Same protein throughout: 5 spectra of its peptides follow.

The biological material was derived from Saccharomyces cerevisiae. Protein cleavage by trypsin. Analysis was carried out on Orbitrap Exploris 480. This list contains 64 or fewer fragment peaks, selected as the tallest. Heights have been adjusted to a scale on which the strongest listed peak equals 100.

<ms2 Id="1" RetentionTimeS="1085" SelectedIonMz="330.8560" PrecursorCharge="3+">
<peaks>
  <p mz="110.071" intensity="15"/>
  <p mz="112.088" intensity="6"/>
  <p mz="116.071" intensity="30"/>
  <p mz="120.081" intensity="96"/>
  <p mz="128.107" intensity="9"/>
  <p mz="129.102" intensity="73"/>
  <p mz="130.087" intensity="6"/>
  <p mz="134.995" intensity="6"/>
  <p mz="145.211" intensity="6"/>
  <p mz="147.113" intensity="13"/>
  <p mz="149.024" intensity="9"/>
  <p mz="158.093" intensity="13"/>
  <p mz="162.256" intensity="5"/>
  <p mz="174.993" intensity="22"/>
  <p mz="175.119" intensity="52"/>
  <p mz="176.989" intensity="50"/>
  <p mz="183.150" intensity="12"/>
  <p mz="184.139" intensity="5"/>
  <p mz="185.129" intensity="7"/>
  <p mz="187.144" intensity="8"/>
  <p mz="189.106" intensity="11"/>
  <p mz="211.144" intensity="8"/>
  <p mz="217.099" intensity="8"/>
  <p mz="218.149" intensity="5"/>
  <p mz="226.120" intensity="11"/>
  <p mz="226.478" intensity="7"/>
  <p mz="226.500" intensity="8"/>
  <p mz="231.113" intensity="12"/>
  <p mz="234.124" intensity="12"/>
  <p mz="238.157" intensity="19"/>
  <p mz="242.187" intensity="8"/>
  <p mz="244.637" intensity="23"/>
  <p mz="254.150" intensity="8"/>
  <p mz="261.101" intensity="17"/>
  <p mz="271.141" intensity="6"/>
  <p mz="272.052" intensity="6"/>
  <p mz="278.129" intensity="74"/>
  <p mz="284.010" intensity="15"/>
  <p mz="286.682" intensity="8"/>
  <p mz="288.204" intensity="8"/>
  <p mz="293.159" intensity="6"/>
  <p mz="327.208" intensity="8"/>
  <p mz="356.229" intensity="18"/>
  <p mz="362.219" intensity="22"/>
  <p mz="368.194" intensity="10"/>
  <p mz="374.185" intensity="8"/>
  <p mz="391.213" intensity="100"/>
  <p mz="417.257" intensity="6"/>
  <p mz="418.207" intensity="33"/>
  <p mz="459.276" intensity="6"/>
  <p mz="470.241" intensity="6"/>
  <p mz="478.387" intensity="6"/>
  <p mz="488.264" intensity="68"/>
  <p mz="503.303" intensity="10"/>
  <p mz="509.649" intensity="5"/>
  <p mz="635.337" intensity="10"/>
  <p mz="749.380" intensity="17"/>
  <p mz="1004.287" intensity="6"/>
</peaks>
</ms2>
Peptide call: IKNFPLCR (almost certain, 98%)
Assigned peaks: 112.088 (immonium R-NH3), 120.081 (immonium F), 158.093 (y(1)-NH3+), 175.119 (y(1)+), 183.150 (int PL-CO), 189.106 (int LC-CO), 211.144 (int PL), 217.099 (int LC), 242.187 (b(2)+), 244.637 (y(4)++), 261.101 (y(2)-NH3+), 278.129 (y(2)+), 356.229 (b(3)+), 374.185 (y(3)-NH3+), 391.213 (y(3)+), 488.264 (y(4)+), 503.303 (b(4)+), 635.337 (y(5)+), 749.380 (y(6)+)

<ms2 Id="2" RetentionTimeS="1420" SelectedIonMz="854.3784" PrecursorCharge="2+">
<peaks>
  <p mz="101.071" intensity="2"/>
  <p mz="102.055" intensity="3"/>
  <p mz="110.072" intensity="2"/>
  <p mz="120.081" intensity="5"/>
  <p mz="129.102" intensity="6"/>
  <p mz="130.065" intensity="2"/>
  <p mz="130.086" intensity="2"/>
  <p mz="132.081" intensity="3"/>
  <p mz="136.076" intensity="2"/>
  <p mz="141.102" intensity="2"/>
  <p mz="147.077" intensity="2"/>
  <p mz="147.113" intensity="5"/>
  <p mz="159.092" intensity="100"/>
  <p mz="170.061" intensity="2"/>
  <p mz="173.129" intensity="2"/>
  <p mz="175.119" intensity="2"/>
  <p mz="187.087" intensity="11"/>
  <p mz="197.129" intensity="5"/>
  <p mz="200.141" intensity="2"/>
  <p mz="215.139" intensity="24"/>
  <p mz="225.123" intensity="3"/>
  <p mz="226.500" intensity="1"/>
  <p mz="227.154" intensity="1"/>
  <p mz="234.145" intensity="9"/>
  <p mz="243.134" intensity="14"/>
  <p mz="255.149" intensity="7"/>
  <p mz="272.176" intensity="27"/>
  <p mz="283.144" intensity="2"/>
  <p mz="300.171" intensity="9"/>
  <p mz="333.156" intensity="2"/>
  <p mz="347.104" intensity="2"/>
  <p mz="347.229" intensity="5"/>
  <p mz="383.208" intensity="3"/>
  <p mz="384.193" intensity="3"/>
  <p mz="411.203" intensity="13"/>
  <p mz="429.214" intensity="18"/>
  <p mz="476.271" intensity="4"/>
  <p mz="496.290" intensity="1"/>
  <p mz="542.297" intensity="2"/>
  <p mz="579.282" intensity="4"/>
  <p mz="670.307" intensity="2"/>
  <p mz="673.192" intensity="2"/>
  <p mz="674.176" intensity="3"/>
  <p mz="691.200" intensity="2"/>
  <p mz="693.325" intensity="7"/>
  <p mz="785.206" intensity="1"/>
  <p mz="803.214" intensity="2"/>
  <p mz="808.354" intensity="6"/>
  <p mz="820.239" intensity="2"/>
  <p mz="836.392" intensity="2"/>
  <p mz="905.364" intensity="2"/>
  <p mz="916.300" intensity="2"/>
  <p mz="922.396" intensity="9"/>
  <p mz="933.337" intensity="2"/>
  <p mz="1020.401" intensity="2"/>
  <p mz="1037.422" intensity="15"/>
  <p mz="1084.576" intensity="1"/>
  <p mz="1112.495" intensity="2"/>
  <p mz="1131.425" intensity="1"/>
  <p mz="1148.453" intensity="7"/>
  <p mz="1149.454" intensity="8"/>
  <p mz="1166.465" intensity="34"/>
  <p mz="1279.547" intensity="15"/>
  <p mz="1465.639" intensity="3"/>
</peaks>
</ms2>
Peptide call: ELWIEDNDNCELSK (almost certain, 99%)
Assigned peaks: 102.055 (a(1)+), 129.102 (y(1)-H2O+), 130.086 (y(1)-NH3+), 147.113 (y(1)+), 159.092 (immonium W), 215.139 (a(2)+), 225.123 (b(2)-H2O+), 234.145 (y(2)+), 243.134 (b(2)+), 272.176 (int LW-CO), 300.171 (int LW), 347.104 (int NCE), 347.229 (y(3)+), 411.203 (b(3)-H2O+), 429.214 (b(3)+), 476.271 (y(4)+), 542.297 (b(4)+), 579.282 (y(5)+), 693.325 (y(6)+), 808.354 (y(7)+), 905.364 (y(8)-NH3+), 922.396 (y(8)+), 1020.401 (y(9)-NH3+), 1037.422 (y(9)+), 1148.453 (y(10)-H2O+), 1149.454 (y(10)-H2O+ isotope), 1166.465 (y(10)+), 1279.547 (y(11)+), 1465.639 (y(12)+)

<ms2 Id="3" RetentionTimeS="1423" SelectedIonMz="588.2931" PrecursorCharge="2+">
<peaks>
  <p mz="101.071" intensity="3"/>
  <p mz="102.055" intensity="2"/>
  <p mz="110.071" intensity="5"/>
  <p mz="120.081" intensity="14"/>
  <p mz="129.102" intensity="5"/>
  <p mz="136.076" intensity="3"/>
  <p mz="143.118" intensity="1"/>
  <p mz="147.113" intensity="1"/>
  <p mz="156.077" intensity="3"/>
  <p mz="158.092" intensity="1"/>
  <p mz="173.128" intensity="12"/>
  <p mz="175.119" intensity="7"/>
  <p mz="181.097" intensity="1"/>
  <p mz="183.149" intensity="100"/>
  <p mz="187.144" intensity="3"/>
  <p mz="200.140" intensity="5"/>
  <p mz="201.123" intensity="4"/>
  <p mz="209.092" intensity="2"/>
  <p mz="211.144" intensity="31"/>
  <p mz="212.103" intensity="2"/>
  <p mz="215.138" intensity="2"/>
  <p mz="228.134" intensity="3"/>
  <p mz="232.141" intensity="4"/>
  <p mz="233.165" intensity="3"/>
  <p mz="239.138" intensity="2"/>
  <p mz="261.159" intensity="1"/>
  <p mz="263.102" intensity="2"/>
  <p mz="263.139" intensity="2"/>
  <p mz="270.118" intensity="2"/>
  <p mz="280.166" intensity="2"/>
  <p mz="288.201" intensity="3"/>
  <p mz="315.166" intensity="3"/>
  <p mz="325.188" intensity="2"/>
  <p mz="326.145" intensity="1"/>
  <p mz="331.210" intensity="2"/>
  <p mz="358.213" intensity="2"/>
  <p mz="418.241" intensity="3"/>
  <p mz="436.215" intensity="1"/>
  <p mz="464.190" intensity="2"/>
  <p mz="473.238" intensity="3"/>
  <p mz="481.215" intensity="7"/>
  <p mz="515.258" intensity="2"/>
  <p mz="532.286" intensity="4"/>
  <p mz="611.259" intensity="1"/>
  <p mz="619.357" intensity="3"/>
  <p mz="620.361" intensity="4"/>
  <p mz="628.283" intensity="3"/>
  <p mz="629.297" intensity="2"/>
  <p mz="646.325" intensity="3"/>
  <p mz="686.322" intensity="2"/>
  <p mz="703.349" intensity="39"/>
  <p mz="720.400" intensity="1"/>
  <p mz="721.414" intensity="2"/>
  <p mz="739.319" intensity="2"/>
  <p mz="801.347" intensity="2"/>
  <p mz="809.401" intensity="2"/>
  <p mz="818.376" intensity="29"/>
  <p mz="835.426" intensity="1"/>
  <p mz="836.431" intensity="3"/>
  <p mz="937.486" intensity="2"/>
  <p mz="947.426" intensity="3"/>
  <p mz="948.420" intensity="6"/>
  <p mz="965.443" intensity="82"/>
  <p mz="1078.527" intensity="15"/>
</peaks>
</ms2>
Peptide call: PIFDGNNSVGR (almost certain, 99%)
Assigned peaks: 120.081 (immonium F), 158.092 (y(1)-NH3+), 175.119 (y(1)+), 183.149 (a(2)+), 211.144 (b(2)+), 232.141 (y(2)+), 233.165 (int IF-CO), 261.159 (int IF), 263.102 (int FD), 331.210 (y(3)+), 358.213 (b(3)+), 418.241 (y(4)+), 473.238 (b(4)+), 515.258 (y(5)-NH3+), 532.286 (y(5)+), 629.297 (y(6)-NH3+), 646.325 (y(6)+), 686.322 (y(7)-NH3+), 703.349 (y(7)+), 801.347 (y(8)-NH3+), 818.376 (y(8)+), 947.426 (y(9)-H2O+), 948.420 (y(9)-NH3+), 965.443 (y(9)+), 1078.527 (y(10)+)

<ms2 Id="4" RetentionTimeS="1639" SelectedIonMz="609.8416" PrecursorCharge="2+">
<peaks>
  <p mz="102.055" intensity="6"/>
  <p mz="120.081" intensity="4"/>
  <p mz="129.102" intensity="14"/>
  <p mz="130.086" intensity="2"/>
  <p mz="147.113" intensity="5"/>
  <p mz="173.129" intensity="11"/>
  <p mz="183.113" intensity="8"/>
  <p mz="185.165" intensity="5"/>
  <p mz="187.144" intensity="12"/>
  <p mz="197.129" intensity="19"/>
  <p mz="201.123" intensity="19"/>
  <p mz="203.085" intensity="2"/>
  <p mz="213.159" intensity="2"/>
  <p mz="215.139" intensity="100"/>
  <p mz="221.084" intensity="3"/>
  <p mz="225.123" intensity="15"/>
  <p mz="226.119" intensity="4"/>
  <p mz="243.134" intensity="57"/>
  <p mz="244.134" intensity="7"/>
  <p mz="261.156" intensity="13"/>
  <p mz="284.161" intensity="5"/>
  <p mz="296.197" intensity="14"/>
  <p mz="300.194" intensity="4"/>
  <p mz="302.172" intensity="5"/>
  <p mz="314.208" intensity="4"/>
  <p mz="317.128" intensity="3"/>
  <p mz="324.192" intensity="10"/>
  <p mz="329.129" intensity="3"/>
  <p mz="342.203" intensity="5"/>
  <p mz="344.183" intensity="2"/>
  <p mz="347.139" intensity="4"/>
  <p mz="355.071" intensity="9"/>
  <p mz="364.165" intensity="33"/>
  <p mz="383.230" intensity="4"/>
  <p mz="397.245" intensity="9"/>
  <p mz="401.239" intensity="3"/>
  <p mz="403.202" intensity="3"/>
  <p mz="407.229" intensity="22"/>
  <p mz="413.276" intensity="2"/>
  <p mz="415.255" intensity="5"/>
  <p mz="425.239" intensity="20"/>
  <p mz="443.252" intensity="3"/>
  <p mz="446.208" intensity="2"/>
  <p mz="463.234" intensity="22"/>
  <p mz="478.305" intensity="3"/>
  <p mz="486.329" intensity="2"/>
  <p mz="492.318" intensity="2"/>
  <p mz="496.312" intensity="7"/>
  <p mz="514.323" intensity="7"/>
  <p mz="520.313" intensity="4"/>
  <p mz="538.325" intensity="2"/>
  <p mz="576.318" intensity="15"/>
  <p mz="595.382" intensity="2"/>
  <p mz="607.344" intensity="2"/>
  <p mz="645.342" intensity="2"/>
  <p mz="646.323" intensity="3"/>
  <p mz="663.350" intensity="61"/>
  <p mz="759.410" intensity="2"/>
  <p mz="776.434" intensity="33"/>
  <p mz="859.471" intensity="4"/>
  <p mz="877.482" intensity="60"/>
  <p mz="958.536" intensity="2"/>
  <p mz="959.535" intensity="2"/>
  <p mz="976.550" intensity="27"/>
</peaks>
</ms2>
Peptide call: ELVTLSLVCNK (almost certain, 99%)
Assigned peaks: 102.055 (a(1)+), 129.102 (y(1)-H2O+), 130.086 (y(1)-NH3+), 147.113 (y(1)+), 173.129 (int VT-CO), 183.113 (int VT-H2O), 185.165 (int LV-CO), 201.123 (int VT), 203.085 (int VC), 213.159 (int LV), 215.139 (a(2)+), 225.123 (b(2)-H2O+), 243.134 (b(2)+), 261.156 (y(2)+), 284.161 (int TLS-H2O), 300.194 (int SLV), 302.172 (int TLS), 314.208 (a(3)+), 317.128 (int VCN), 324.192 (b(3)-H2O+), 342.203 (b(3)+), 347.139 (y(3)-NH3+), 364.165 (y(3)+), 401.239 (int VTLS), 403.202 (int SLVC), 413.276 (int LSLV), 415.255 (a(4)+), 425.239 (b(4)-H2O+), 443.252 (b(4)+), 446.208 (y(4)-NH3+), 463.234 (y(4)+), 538.325 (b(5)-H2O+), 576.318 (y(5)+), 645.342 (y(6)-H2O+), 646.323 (y(6)-NH3+), 663.350 (y(6)+), 759.410 (y(7)-NH3+), 776.434 (y(7)+), 859.471 (y(8)-H2O+), 877.482 (y(8)+), 958.536 (b(9)+), 976.550 (y(9)+)

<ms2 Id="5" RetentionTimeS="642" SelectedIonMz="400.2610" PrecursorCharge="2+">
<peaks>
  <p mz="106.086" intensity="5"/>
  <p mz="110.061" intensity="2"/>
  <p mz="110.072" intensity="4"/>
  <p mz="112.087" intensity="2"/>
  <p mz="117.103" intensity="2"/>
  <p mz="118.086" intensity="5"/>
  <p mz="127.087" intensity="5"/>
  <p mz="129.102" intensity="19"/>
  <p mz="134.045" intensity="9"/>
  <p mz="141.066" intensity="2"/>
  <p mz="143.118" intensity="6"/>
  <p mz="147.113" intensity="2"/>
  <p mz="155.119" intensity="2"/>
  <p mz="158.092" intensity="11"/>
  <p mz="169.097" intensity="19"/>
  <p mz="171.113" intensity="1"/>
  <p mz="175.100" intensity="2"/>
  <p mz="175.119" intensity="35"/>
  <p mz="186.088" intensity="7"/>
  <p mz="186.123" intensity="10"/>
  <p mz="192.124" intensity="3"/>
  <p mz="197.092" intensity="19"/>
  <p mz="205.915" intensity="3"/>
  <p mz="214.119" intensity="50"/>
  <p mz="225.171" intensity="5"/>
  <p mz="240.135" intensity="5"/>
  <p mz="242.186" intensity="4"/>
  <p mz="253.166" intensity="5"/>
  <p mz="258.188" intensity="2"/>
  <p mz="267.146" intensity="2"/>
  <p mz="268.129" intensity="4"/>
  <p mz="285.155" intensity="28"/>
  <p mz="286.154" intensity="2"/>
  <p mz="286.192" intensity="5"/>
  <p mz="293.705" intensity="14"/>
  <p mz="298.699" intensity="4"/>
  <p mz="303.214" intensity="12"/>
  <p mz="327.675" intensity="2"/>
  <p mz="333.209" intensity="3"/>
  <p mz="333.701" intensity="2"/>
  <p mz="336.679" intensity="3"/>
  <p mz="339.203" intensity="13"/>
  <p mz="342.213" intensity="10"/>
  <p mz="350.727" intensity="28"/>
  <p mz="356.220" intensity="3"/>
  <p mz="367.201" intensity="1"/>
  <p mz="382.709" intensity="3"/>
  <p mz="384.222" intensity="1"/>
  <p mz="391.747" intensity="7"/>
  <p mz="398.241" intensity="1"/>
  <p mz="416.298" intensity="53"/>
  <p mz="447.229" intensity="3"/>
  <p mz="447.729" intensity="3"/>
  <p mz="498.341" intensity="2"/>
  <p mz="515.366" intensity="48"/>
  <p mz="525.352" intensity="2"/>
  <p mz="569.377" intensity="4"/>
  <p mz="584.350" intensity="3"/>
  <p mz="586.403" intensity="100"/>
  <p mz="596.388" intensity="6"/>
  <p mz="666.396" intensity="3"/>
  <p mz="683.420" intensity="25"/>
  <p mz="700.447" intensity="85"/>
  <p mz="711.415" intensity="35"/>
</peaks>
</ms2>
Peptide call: VNAVLKR (almost certain, 99%)
Assigned peaks: 112.087 (immonium R-NH3), 143.118 (int AV-CO), 158.092 (y(1)-NH3+), 171.113 (int AV), 175.119 (y(1)+), 186.088 (int NA), 186.123 (a(2)+), 197.092 (b(2)-NH3+), 214.119 (b(2)+), 242.186 (int LK), 258.188 (y(4)++), 267.146 (b(3)-H2O+), 268.129 (b(3)-NH3+), 285.155 (b(3)+), 293.705 (y(5)++), 303.214 (y(2)+), 342.213 (y(6)-NH3++), 350.727 (y(6)++), 367.201 (b(4)-NH3+), 384.222 (b(4)+), 391.747 (parent-NH3++), 398.241 (int NAVL), 416.298 (y(3)+), 498.341 (y(4)-NH3+), 515.366 (y(4)+), 569.377 (y(5)-NH3+), 586.403 (y(5)+), 683.420 (y(6)-NH3+), 700.447 (y(6)+)

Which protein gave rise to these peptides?
Protein DIA2 (DIA2, Q08496).

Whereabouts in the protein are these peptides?
ELVTLSLVCNK (226-236), PIFDGNNSVGR (380-390), IKNFPLCR (437-444), ELWIEDNDNCELSK (485-498), VNAVLKR (609-615).

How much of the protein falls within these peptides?
Sequence coverage is 7% (51 of 732 residues).